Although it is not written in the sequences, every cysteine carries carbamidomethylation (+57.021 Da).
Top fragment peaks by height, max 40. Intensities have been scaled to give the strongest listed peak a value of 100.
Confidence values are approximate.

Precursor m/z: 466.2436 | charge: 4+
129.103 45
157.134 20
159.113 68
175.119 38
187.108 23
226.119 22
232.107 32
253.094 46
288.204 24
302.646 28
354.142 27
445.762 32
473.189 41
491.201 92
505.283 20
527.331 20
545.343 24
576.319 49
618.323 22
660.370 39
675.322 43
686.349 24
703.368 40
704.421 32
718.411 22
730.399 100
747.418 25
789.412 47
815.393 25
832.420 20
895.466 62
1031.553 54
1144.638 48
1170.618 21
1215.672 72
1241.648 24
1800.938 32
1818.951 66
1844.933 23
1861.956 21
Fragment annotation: none
Possible sequences: unknown

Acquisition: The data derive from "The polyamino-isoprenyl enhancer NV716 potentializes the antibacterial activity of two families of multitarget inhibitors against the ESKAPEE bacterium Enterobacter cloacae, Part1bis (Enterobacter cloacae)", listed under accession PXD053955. This one is from Enterobacter cloacae. The sample: strain: ATCC 23355; material: cell lysate; extract: streptavidin enrichment of click-labelled proteins. Digestion enzyme: trypsin. Recorded on Q Exactive Plus. Multiply charged fragments may be listed at their singly charged m/z, since the data were charge-deconvoluted.